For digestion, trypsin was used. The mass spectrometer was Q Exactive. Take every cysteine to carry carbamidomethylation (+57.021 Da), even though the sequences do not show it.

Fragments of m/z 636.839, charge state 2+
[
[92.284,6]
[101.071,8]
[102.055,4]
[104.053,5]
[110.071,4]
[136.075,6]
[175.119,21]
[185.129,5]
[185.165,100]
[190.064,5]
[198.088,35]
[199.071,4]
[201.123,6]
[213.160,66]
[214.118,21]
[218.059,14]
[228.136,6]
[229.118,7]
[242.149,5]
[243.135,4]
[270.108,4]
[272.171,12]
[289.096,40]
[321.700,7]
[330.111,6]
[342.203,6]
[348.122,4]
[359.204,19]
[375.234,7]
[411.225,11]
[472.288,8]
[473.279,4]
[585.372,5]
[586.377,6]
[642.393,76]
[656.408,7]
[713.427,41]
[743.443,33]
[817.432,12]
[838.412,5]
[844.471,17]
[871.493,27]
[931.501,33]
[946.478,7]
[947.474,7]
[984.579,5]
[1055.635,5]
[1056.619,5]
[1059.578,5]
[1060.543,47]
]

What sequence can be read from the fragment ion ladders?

The precursor has m/z 636.839 and charge 2+, which gives a neutral mass of 1271.663 Da.

The y series goes from the C-terminus, and its starting value is water plus a proton (19.018):
y1 175.119: +156.101 = R
y2 272.171: +97.052 = P
y3 359.204: +87.033 = S
y4 472.288: +113.084 = L/I
y5 585.372: +113.084 = L/I
y6 656.408: +71.036 = A
y7 743.443: +87.035 = S
y8 871.493: +128.050 = Q
y9 984.579: +113.086 = L/I
Spacing between the final y ion and MH+: 288.09 = possibly C(+57.02) + Q

b ladder (N-terminus first), start = proton (1.007):
b2 218.059: +217.052 = possibly C(+57.02) + G
b3 289.096: +71.037 = A

Combined: <gap 217.052>ALQSALLSPR. These steps give only the mass of each gap. Read L as L or I.

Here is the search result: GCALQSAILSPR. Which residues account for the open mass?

GC(cam) weighs 217.052, for the gap of 217.052.
The peptide's calculated mass is 1271.666 Da.

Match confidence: 0.99
Explained peaks: y1 175.119, y2 272.171, y3 359.204, y4 472.288, y5 585.372, y6 656.408, y7 743.443, y8 871.493, y9 984.579, b2 218.059, b3 289.096, a2 190.064, immonium Q 101.071
Further peaks fit a co-eluting peptide: LVESMAPGIISR [z=2] - b2 213.160, b3 342.203, y3 375.234, y6 642.393, y7 713.427, y8 844.471, y9 931.501, y10 1060.543